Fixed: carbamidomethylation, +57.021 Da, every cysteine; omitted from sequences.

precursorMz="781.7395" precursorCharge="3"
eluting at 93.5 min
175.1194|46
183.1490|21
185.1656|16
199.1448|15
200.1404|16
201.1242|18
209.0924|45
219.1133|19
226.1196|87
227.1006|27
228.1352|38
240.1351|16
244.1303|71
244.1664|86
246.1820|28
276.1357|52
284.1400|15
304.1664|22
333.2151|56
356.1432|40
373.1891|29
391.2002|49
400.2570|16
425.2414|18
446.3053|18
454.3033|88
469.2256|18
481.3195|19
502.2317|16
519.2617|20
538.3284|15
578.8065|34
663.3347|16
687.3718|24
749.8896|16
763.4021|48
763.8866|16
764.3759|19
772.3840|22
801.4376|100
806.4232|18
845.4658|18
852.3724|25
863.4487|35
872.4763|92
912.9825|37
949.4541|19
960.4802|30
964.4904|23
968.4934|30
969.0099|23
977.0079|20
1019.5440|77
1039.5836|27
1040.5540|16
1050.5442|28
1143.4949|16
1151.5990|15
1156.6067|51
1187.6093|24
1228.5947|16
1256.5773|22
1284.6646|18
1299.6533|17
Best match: DKFQVNLDVQHFAPEEISVK
Est. probability: 99%
Modifications: none
Chemical formula: C106H163N27O33
Calculated mass: 2342.1907 Da
Matched intensity: 57%
Backbone bonds with an ion: 15 of 19
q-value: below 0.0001
Residues the ladder does not order: D1-K2, P14-E16, V19-K20
Peak identities: QV-CO internal at 200.1404; IS internal at 201.1242; FA internal at 219.1133; b2-H2O at 226.1196; b2-NH3 at 227.1006; QV internal at 228.1352; b2 at 244.1303; y2 at 246.1820; FQ internal at 276.1357; y3 at 333.2151; b3-H2O at 373.1891; b3 at 391.2002; b4-NH3 at 502.2317; b4 at 519.2617; y10^2 at 578.8065; y13^2 at 749.8896; y7 at 801.4376; y14^2 at 806.4232; y15^2 at 863.4487; y8 at 872.4763; y16^2 at 912.9825; b16^2 at 949.4541; b8 at 960.4802; y17-NH3^2 at 968.4934; y17^2 at 977.0079; y9 at 1019.5440; y18^2 at 1050.5442; y10 at 1156.6067; b10 at 1187.6093; y11 at 1284.6646

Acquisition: Species of origin: Bombyx mori. The peptides come from proteins digested with trypsin. The mass spectrometer used was Orbitrap Exploris 480, with HCD as the fragmentation method.